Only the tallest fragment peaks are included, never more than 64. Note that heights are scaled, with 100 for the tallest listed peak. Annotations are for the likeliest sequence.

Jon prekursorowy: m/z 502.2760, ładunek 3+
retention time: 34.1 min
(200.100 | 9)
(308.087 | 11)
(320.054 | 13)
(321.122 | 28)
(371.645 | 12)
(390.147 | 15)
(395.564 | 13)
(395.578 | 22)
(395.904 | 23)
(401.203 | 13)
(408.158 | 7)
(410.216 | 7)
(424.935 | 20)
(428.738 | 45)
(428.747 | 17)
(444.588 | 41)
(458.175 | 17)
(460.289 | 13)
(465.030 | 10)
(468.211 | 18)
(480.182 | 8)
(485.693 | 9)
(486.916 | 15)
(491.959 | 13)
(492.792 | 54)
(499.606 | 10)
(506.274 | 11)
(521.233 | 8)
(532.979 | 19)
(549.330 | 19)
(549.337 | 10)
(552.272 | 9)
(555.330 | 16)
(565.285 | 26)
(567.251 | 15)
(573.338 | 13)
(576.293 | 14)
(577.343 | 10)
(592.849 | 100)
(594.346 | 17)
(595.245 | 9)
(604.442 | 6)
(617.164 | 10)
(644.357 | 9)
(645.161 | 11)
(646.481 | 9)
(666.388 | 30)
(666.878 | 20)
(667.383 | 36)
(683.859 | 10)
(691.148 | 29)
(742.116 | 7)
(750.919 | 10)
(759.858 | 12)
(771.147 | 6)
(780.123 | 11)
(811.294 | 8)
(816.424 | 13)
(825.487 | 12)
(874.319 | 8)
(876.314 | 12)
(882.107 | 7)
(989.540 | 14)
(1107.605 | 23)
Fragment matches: 506.27 [y4]; 428.75 [y7++ +PPR]; 492.79 [y8++ +K]; 549.33 [y9++ +L]; 592.85 [y10++ +S]; 666.39 [y11++ +F]; 321.12 [b2 +[Acetyl]-MF]; 408.16 [b3 +S]; 521.23 [b4 +L]; 644.36 [y5-H2O]; 390.15 [b3-H2O]
Match: [Acetyl]-MFSLKPPRPSFR
Chance of being right: 0.99
Next best: none
Modified residues: acetylation on the N-terminus | Molecular formula: C70H109N19O16S | Calculated mass: 1503.8020 Da | Protein: Myotubularin-related protein 10 (Mtmr10, Q7TPM9) | Order taken from the database: P6-R8, P9-R12

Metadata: Species sampled: Mus musculus. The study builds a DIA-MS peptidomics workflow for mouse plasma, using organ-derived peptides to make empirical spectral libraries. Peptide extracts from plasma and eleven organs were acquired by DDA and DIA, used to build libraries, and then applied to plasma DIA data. The sample: material: cerebellum; extract: endogenous peptide extract. Proteolytic digestion was not part of the sample preparation. Spectrometer: timsTOF HT.